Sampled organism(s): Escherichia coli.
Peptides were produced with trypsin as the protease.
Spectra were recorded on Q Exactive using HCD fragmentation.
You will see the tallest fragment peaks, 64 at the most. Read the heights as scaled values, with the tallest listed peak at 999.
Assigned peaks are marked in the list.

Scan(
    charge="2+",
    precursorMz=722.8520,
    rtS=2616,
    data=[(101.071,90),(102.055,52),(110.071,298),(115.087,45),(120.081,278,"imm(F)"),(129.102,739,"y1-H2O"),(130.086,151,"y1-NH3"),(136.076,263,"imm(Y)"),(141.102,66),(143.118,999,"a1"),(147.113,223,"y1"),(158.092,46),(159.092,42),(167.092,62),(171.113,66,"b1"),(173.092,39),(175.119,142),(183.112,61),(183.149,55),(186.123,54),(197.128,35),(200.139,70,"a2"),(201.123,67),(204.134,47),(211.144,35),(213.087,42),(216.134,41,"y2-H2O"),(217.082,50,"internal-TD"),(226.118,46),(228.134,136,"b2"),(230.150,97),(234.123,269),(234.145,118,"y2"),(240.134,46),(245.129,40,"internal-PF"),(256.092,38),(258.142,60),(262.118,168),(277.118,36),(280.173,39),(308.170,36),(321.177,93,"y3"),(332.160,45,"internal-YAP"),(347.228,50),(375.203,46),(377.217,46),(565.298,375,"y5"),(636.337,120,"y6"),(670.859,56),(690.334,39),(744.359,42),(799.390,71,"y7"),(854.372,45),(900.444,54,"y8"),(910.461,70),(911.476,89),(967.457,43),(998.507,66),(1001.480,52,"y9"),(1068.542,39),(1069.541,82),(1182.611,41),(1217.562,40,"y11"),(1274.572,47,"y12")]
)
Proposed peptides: {"[+57.0215]-IGTDTTYAPFSSK": "85%"}
Mods: carbamidomethylation on the N-terminus | Error: +0.9 ppm | Share of listed intensity explained: 59% | Cleavages seen: 10 of 12 | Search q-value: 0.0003 | Protein's organism: Escherichia coli | Precursor neutral mass: 1443.689 Da | Order not fixed by the main ion series: T3-D4, P9-F10